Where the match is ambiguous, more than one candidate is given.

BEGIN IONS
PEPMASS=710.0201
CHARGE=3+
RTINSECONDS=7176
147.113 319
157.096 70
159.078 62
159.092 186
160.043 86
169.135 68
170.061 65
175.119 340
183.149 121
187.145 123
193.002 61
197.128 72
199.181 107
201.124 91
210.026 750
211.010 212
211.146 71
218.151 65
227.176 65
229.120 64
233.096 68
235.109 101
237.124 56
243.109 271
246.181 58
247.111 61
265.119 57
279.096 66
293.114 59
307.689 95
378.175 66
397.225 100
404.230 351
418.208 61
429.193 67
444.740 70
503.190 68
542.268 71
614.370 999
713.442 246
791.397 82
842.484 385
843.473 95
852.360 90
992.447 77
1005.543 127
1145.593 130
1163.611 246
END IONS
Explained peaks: y1 147.113 | GT internal 159.078 | Imm-W 159.092 | VP-28 internal 169.135 | PI-28 internal 183.149 | VP internal 197.128 | y2-17 201.124 | PI internal 211.146 | y2 218.151 | EV internal 229.120 | MT internal 233.096 | TY-28 internal 237.124 | b3 243.109 | TY-18 internal 247.111 | TY internal 265.119 | YE internal 293.114 | y5^2+ 307.689 | PIW internal 397.225 | y3 404.230 | b5-18 503.190 | y5 614.370 | y6 713.442 | y7 842.484 | b8 852.360 | y8 1005.543 | y10-18 1145.593 | y10 1163.611
Assignment: GGQYDVMTIGTYEVPIWAK, near certain, 99%
Formula: C98H146N22O29S; Monoisotopic mass: 2127.0347 Da; Precursor mass error: +1.8 ppm; Intensity explained: 63%; Order taken from the database: G1-Q3, Y4-T8, G10-T11, P15-I16

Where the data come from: The protease used was trypsin. Spectrometer: Q Exactive.